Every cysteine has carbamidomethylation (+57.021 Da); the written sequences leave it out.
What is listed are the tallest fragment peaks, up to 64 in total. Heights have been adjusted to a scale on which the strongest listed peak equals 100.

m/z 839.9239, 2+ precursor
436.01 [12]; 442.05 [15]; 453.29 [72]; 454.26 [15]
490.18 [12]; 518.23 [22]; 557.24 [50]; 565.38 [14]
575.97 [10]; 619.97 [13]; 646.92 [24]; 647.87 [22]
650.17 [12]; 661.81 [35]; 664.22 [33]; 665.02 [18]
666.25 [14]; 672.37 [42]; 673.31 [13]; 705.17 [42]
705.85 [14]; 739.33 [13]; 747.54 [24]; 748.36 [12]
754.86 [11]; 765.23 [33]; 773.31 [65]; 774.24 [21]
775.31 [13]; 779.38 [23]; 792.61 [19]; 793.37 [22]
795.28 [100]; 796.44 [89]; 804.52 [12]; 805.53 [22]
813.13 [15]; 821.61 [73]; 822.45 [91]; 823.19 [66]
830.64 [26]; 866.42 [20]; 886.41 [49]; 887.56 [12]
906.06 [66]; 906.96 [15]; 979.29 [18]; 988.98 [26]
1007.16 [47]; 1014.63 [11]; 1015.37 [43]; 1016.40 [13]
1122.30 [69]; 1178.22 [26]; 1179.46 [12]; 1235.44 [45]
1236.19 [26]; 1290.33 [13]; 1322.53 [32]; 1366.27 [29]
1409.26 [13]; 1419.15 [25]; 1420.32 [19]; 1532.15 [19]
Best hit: IAQMGYEITDPAEIK [99%]
Chemical formula: C74H119N17O25S
Explained intensity: 38%
Protein match: 2-isopropylmalate synthase (leuA, A0A2T5IAV5)
Neutral mass: 1677.833 Da
Order not fixed by the main ion series: I1-Q3, P11-A12, E13-K15
Fragment assignments:
557.24,y5
672.37,y6
773.31,y7
886.41,y8
1015.37,y9
1178.22,y10
1235.44,y11
1366.27,y12
664.22,b6
793.37,b7
906.06,b8
1007.16,b9
1122.30,b10
1290.33,b12
442.05,y4-18
830.64,p-18^2
673.31,y6+i
774.24,y7+i
887.56,y8+i
906.96,b8+i
1016.40,y9+i

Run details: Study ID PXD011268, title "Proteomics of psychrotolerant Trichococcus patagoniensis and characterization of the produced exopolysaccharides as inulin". The sample derives from Trichococcus patagoniensis. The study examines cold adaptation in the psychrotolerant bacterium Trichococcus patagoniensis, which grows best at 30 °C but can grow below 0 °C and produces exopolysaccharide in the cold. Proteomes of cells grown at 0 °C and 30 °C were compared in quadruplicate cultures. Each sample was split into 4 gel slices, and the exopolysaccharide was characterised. The sample: strain: DSM 18806T; material: cells; treatment: growth at 30 °C; extract: French press lysate, in-gel tryptic digest; fraction: gel slice b. The proteins underwent trypsin digestion. Instrument: LTQ Orbitrap; fragmentation: CID. Fragment masses are of low resolution, good to about 0.5 m/z.